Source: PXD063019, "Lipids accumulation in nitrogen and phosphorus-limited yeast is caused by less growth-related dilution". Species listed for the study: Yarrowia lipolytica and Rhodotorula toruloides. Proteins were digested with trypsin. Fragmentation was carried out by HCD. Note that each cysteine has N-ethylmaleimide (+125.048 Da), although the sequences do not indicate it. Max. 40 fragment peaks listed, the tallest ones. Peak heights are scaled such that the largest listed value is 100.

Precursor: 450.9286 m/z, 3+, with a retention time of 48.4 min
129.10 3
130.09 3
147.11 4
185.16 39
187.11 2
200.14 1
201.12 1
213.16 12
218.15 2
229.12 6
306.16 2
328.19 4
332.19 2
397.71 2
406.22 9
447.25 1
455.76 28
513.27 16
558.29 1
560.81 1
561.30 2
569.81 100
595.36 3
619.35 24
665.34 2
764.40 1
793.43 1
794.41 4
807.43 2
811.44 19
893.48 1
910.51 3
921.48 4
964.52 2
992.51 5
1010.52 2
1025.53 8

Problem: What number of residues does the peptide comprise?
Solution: Its length is 12 residues.

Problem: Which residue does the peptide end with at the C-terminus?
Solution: K, that is, lysine.

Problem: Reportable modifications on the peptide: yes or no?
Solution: Nope.

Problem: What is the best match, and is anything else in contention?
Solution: LVLDVPRPENAK, 0.99

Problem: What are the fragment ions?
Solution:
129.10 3 y_1-18
130.09 3 y_1-17
147.11 4 y_1
185.16 39 a_2
187.11 2 unknown
200.14 1 y_2-18
201.12 1 y_2-17
213.16 12 b_2
218.15 2 y_2
229.12 6 int(LD)
306.16 2 unknown
328.19 4 int(VLD)
332.19 2 y_3
397.71 2 y_7-17^2
406.22 9 y_7^2
447.25 1 y_8-17^2
455.76 28 y_8^2
513.27 16 y_9^2
558.29 1 y_5
560.81 1 y_10-18^2
561.30 2 y_10-17^2
569.81 100 y_10^2
595.36 3 unknown
619.35 24 y_11^2
665.34 2 int(PRPENA)
764.40 1 unknown
793.43 1 y_7-18
794.41 4 y_7-17
807.43 2 unknown
811.44 19 y_7
893.48 1 y_8-17
910.51 3 y_8
921.48 4 unknown
964.52 2 unknown
992.51 5 unknown
1010.52 2 unknown
1025.53 8 y_9

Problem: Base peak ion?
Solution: It is y_10^2 at m/z 569.81: the last 10 residues (LDVPRPENAK), charge 2+.

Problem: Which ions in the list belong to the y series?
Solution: y1, y2, y3, y5, y7, y8, y9, y10 and y11.